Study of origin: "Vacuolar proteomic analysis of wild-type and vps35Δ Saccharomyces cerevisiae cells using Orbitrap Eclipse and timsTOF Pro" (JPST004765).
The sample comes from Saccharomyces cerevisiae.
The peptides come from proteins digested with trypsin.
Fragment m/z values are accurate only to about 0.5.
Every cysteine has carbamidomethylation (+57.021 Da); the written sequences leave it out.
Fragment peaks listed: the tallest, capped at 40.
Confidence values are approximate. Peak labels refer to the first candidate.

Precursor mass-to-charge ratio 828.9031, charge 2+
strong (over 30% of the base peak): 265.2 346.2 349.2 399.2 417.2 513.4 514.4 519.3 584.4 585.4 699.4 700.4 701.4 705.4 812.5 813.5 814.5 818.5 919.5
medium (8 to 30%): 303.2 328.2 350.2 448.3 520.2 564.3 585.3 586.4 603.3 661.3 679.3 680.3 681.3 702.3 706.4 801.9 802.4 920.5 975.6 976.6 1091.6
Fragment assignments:
m/z 265.2: a2
m/z 349.2: y3
m/z 350.2: b3
m/z 448.3: y4
m/z 519.3: y5
m/z 705.4: y6
m/z 706.4: y6 isotope
m/z 818.5: y7
m/z 919.5: y8
m/z 920.5: y8 isotope
Proposed sequence: EYGSTTVTIWAVSDK, strong
PTMs: none
Molecular formula: C74H113N17O26
Calculated mass: 1655.8043 Da
Mass error: -7.6 ppm
Matched intensity: 23%
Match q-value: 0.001
From protein: Uncharacterized SVF1-like protein YLR225C (YLR225C, Q05948)
Residues: 294-308
Species: Saccharomyces cerevisiae
Neutral mass: 1655.792 Da
Residues whose order the peaks leave open: E1-G3, S4-V7, S13-K15